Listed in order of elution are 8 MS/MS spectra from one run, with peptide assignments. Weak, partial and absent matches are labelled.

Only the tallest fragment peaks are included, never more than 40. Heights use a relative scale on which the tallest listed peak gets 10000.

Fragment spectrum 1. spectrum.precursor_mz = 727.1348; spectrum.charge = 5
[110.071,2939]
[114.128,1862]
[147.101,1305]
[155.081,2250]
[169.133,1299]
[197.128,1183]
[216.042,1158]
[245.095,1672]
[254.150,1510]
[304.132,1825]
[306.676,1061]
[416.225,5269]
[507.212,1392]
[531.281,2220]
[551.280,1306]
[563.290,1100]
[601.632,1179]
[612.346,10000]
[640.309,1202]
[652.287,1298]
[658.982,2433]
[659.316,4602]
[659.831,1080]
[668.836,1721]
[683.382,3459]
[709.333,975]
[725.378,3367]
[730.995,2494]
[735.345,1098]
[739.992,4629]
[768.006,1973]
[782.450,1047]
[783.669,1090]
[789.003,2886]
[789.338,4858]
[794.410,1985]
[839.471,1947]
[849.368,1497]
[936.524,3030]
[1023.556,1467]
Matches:
  (tmtpro)-GGHHRPDSSTLHTDDGY(ph)M(ox)PM(ox)SPGVAPVPSGR: 85%
  (tmtpro)-GGHHRPDSSTLHT(ph)DDGYM(ox)PM(ox)SPGVAPVPSGR: 5%
Modifications: a TMTpro tag on the N-terminus, phosphorylation on Y17, oxidation on M18 and oxidation on M20
Calculated mass: 3630.6306 Da
Organism: Homo sapiens
Peak identities for the leading candidate:
[110.071,2939] H immonium
[114.128,1862] ?
[147.101,1305] ?
[155.081,2250] int. PG
[169.133,1299] int. PV-28
[197.128,1183] int. PV
[216.042,1158] Y(ph) immonium
[245.095,1672] int. M(ox)P
[254.150,1510] int. PGV
[304.132,1825] ?
[306.676,1061] y6^2+
[416.225,5269] y4
[507.212,1392] ?
[531.281,2220] b7^2+
[551.280,1306] ?
[563.290,1100] b13^3+
[601.632,1179] b14^3+
[612.346,10000] y6
[640.309,1202] ?
[652.287,1298] ?
[658.982,2433] b16^3+
[659.316,4602] b16^3+ isotope
[659.831,1080] b10-18^2+
[668.836,1721] b10^2+
[683.382,3459] y7
[709.333,975] ?
[725.378,3367] b11^2+
[730.995,2494] ?
[735.345,1098] ?
[739.992,4629] b17^3+
[768.006,1973] ?
[782.450,1047] y8
[783.669,1090] ?
[789.003,2886] b18^3+
[789.338,4858] b18^3+ isotope
[794.410,1985] ?
[839.471,1947] y9
[849.368,1497] ?
[936.524,3030] y10
[1023.556,1467] y11

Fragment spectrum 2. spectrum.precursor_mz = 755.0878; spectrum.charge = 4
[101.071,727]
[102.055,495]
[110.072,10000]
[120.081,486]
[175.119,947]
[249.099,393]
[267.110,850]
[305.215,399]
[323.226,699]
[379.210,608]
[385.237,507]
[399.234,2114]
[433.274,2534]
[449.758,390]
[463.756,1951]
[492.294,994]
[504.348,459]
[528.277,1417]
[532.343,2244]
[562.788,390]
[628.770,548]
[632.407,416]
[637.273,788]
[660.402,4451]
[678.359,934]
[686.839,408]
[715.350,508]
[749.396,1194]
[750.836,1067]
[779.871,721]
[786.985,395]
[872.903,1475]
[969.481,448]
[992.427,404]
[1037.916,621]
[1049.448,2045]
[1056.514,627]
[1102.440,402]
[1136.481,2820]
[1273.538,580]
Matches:
  (tmtpro)-QVQHEESTEGEADHSGY(ph)AGELGFR: 99%
Modifications: a TMTpro tag on the N-terminus and phosphorylation on Y17
Calculated mass: 3016.3161 Da
Organism: Homo sapiens
Peak identities:
[101.071,727] Q immonium
[102.055,495] E immonium
[110.072,10000] H immonium
[120.081,486] F immonium
[175.119,947] y1
[249.099,393] int. HE-18
[267.110,850] int. HE
[305.215,399] whole tag
[323.226,699] ?
[379.210,608] y3
[385.237,507] ?
[399.234,2114] b4^2+
[433.274,2534] b1
[449.758,390] ?
[463.756,1951] b5^2+
[492.294,994] y4
[504.348,459] a2
[528.277,1417] b6^2+
[532.343,2244] b2
[562.788,390] b7-18^2+
[628.770,548] ?
[632.407,416] a3
[637.273,788] y11^2+
[660.402,4451] b3
[678.359,934] y6
[686.839,408] b9^2+
[715.350,508] b10^2+
[749.396,1194] y7
[750.836,1067] p-17^4+
[779.871,721] b11^2+
[786.985,395] ?
[872.903,1475] b13^2+
[969.481,448] ?
[992.427,404] y8
[1037.916,621] y19-17^2+
[1049.448,2045] y9
[1056.514,627] ?
[1102.440,402] ?
[1136.481,2820] y10
[1273.538,580] y11

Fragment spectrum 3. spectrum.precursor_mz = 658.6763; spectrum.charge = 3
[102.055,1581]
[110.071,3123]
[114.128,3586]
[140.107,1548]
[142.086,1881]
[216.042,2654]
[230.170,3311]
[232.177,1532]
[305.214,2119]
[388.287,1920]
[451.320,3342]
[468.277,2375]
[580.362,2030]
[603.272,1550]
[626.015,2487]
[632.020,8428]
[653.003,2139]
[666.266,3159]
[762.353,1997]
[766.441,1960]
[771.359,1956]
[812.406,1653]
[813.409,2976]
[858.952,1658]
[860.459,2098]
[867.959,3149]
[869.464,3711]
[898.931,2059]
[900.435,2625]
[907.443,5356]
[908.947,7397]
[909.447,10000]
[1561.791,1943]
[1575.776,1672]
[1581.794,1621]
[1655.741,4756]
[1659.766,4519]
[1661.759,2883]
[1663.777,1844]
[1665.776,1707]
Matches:
  (tmtpro)-YLNRNY(ph)WEK(tmtpro): 90%
Modifications: a TMTpro tag on the N-terminus, phosphorylation on Y6 and a TMTpro tag on K9
Calculated mass: 1973.0057 Da
Organism: Homo sapiens
Peak identities:
[102.055,1581] E immonium
[110.071,3123] ?
[114.128,3586] ?
[140.107,1548] ?
[142.086,1881] ?
[216.042,2654] Y(ph) immonium
[230.170,3311] ?
[232.177,1532] ?
[305.214,2119] whole tag
[388.287,1920] ?
[451.320,3342] y1
[468.277,2375] b1
[580.362,2030] y2
[603.272,1550] ?
[626.015,2487] p-98^3+
[632.020,8428] ?
[653.003,2139] p-17^3+
[666.266,3159] ?
[762.353,1997] b8^2+
[766.441,1960] y3
[771.359,1956] ?
[812.406,1653] ?
[813.409,2976] ?
[858.952,1658] ?
[860.459,2098] ?
[867.959,3149] ?
[869.464,3711] ?
[898.931,2059] ?
[900.435,2625] ?
[907.443,5356] ?
[908.947,7397] ?
[909.447,10000] ?
[1561.791,1943] ?
[1575.776,1672] ?
[1581.794,1621] ?
[1655.741,4756] ?
[1659.766,4519] ?
[1661.759,2883] ?
[1663.777,1844] ?
[1665.776,1707] ?

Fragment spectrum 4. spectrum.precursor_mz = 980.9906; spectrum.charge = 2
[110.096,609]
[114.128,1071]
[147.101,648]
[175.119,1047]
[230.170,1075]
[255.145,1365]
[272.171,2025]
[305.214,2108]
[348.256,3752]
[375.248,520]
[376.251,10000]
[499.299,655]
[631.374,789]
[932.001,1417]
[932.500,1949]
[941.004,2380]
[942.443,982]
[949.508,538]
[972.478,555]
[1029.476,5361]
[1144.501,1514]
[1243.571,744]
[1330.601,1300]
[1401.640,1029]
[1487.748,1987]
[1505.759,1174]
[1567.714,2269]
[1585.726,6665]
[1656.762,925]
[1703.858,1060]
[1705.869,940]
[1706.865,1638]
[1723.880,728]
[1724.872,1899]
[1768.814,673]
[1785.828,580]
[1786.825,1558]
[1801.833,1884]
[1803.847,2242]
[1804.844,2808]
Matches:
  (tmtpro)-APSASVDSSLY(ph)NLPR: 99%
Modifications: a TMTpro tag on the N-terminus and phosphorylation on Y11
Calculated mass: 1959.9628 Da
Organism: Homo sapiens
Peak identities:
[110.096,609] ?
[114.128,1071] ?
[147.101,648] ?
[175.119,1047] y1
[230.170,1075] ?
[255.145,1365] y2-17
[272.171,2025] y2
[305.214,2108] whole tag
[348.256,3752] a1
[375.248,520] ?
[376.251,10000] b1
[499.299,655] y4
[631.374,789] b4
[932.001,1417] p-98^2+
[932.500,1949] b7
[941.004,2380] ?
[942.443,982] y7
[949.508,538] ?
[972.478,555] p-17^2+
[1029.476,5361] y8
[1144.501,1514] y9
[1243.571,744] y10
[1330.601,1300] y11
[1401.640,1029] y12
[1487.748,1987] ?
[1505.759,1174] ?
[1567.714,2269] y14-18
[1585.726,6665] y14
[1656.762,925] ?
[1703.858,1060] ?
[1705.869,940] ?
[1706.865,1638] ?
[1723.880,728] ?
[1724.872,1899] ?
[1768.814,673] ?
[1785.828,580] ?
[1786.825,1558] ?
[1801.833,1884] ?
[1803.847,2242] ?
[1804.844,2808] ?

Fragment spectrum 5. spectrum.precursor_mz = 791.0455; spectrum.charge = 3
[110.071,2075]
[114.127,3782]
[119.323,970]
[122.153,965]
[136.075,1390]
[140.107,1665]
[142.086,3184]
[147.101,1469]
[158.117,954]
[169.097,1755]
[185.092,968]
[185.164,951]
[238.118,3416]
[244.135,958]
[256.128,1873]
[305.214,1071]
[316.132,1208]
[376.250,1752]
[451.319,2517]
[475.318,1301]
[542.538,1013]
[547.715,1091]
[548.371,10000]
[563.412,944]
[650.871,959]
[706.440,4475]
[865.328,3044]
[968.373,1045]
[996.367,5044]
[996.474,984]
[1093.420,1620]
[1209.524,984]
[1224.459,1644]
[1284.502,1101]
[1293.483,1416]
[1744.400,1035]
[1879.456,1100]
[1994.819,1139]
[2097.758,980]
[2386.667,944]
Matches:
  (tmtpro)-SDDY(ph)MPMSPASVSAPK(tmtpro): 90%
Modifications: a TMTpro tag on the N-terminus, phosphorylation on Y4 and a TMTpro tag on K16
Calculated mass: 2370.1134 Da
Organism: Homo sapiens
Peak identities:
[110.071,2075] ?
[114.127,3782] ?
[119.323,970] ?
[122.153,965] ?
[136.075,1390] Y immonium
[140.107,1665] ?
[142.086,3184] ?
[147.101,1469] ?
[158.117,954] ?
[169.097,1755] int. PA
[185.092,968] int. SP
[185.164,951] ?
[238.118,3416] int. SPA-18
[244.135,958] ?
[256.128,1873] int. SPA
[305.214,1071] whole tag
[316.132,1208] int. PMS
[376.250,1752] ?
[451.319,2517] y1
[475.318,1301] ?
[542.538,1013] ?
[547.715,1091] ?
[548.371,10000] y2
[563.412,944] ?
[650.871,959] ?
[706.440,4475] y4
[865.328,3044] b4
[968.373,1045] a5
[996.367,5044] b5
[996.474,984] ?
[1093.420,1620] b6
[1209.524,984] ?
[1224.459,1644] b7
[1284.502,1101] ?
[1293.483,1416] b8-18
[1744.400,1035] ?
[1879.456,1100] ?
[1994.819,1139] ?
[2097.758,980] ?
[2386.667,944] ?

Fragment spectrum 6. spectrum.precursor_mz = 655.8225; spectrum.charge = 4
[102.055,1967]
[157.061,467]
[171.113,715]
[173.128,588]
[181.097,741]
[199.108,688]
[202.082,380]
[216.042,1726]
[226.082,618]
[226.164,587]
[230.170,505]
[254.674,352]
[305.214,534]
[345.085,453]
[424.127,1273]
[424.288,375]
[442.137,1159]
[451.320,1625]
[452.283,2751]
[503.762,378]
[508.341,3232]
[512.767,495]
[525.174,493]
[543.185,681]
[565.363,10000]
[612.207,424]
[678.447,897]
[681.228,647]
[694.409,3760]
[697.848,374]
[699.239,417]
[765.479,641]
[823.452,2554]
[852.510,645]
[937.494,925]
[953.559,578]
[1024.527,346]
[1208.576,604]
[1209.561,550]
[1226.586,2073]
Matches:
  (tmtpro)-FLEENSSDPTY(ph)TSSLGGK(tmtpro): 60%
  (tmtpro)-FLEENSSDPT(ph)YTSSLGGK(tmtpro): 35%
Organism: Homo sapiens
Peak identities for the leading candidate:
[102.055,1967] E immonium
[157.061,467] ?
[171.113,715] int. LG
[173.128,588] ?
[181.097,741] int. PT-18
[199.108,688] int. PT
[202.082,380] int. NS
[216.042,1726] Y(ph) immonium
[226.082,618] ?
[226.164,587] y1^2+
[230.170,505] ?
[254.674,352] y2^2+
[305.214,534] whole tag
[345.085,453] int. TY(ph)
[424.127,1273] int. PTY(ph)-18
[424.288,375] a1
[442.137,1159] int. PTY(ph)
[451.320,1625] y1
[452.283,2751] b1
[503.762,378] ?
[508.341,3232] y2
[512.767,495] ?
[525.174,493] ?
[543.185,681] int. PTY(ph)T
[565.363,10000] b2
[612.207,424] ?
[678.447,897] y4
[681.228,647] ?
[694.409,3760] b3
[697.848,374] y10^2+
[699.239,417] ?
[765.479,641] y5
[823.452,2554] b4
[852.510,645] y6
[937.494,925] b5
[953.559,578] y7
[1024.527,346] b6
[1208.576,604] b8-18
[1209.561,550] b8-17
[1226.586,2073] b8

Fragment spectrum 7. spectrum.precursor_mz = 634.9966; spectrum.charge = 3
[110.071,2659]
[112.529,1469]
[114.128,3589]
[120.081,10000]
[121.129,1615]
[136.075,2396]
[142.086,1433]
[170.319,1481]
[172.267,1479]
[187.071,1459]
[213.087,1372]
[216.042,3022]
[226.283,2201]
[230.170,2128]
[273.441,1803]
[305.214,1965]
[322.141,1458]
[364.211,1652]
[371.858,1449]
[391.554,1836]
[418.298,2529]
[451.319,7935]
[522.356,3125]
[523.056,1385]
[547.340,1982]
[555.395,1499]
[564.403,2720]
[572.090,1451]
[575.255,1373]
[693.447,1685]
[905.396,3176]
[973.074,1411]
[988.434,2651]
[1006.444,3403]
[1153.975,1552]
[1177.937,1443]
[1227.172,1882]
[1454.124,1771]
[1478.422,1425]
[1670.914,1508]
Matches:
  (tmtpro)-IEY(ph)DTFGELK(tmtpro): 99%
Modifications: a TMTpro tag on the N-terminus, phosphorylation on Y3 and a TMTpro tag on K10
Calculated mass: 1901.9673 Da
Organism: Homo sapiens
Peak identities:
[110.071,2659] ?
[112.529,1469] ?
[114.128,3589] ?
[120.081,10000] F immonium
[121.129,1615] ?
[136.075,2396] Y immonium
[142.086,1433] ?
[170.319,1481] ?
[172.267,1479] ?
[187.071,1459] int. GE
[213.087,1372] ?
[216.042,3022] Y(ph) immonium
[226.283,2201] ?
[230.170,2128] ?
[273.441,1803] ?
[305.214,1965] whole tag
[322.141,1458] ?
[364.211,1652] ?
[371.858,1449] ?
[391.554,1836] ?
[418.298,2529] b1
[451.319,7935] y1
[522.356,3125] ?
[523.056,1385] ?
[547.340,1982] b2
[555.395,1499] ?
[564.403,2720] y2
[572.090,1451] ?
[575.255,1373] ?
[693.447,1685] y3
[905.396,3176] b4
[973.074,1411] ?
[988.434,2651] b5-18
[1006.444,3403] b5
[1153.975,1552] ?
[1177.937,1443] ?
[1227.172,1882] ?
[1454.124,1771] ?
[1478.422,1425] ?
[1670.914,1508] ?

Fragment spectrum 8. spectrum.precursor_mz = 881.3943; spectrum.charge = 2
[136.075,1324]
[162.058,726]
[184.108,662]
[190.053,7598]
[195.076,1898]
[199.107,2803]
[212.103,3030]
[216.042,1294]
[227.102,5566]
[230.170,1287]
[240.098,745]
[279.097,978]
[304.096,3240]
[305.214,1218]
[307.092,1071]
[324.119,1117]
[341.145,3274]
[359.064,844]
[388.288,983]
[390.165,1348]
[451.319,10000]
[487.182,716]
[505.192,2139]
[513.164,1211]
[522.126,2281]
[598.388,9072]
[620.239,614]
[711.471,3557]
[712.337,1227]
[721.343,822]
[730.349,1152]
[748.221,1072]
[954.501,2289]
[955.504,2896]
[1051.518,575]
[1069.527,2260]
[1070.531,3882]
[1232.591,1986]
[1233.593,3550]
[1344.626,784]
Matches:
  (ac)-M(ox)NPEYDY(ph)LFK(tmtpro): 99%
Modifications: acetylation on the N-terminus, oxidation on M1, phosphorylation on Y7 and a TMTpro tag on K10
Calculated mass: 1760.7693 Da
Peak identities:
[136.075,1324] Y immonium
[162.058,726] a1
[184.108,662] int. NP-28
[190.053,7598] b1
[195.076,1898] ?
[199.107,2803] int. PE-28
[212.103,3030] int. NP
[216.042,1294] Y(ph) immonium
[227.102,5566] int. PE
[230.170,1287] ?
[240.098,745] b2-64
[279.097,978] int. YD
[304.096,3240] b2
[305.214,1218] whole tag
[307.092,1071] ?
[324.119,1117] ?
[341.145,3274] int. NPE
[359.064,844] int. DY(ph)
[388.288,983] ?
[390.165,1348] int. PEY
[451.319,10000] y1
[487.182,716] ?
[505.192,2139] int. PEYD
[513.164,1211] b4-17
[522.126,2281] int. YDY(ph)
[598.388,9072] y2
[620.239,614] ?
[711.471,3557] y3
[712.337,1227] ?
[721.343,822] ?
[730.349,1152] ?
[748.221,1072] int. PEYDY(ph)
[954.501,2289] y4
[955.504,2896] ?
[1051.518,575] y5-18
[1069.527,2260] y5
[1070.531,3882] ?
[1232.591,1986] y6
[1233.593,3550] ?
[1344.626,784] ?

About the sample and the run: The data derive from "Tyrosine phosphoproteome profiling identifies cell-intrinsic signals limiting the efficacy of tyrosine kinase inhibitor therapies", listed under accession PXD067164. Sampled organism(s): Homo sapiens. Tyrosine phosphoproteome profiling of tyrosine kinase-driven non-small cell lung cancer cell lines that are tolerant or sensitive to genotype-matched kinase inhibitors (MET, ALK, EGFR), comparing basal and inhibitor-treated phosphotyrosine signaling. Each run is one TMTpro multiplex combining several cell lines and treatment conditions for one driver kinase. The sample: material: cultured cancer cells; medium: RPMI-1640 with 10% FBS; extract: phosphotyrosine peptide immunoprecipitation then Fe-NTA enrichment. The peptides come from proteins digested with trypsin. Acquired on Orbitrap Exploris 480 with HCD.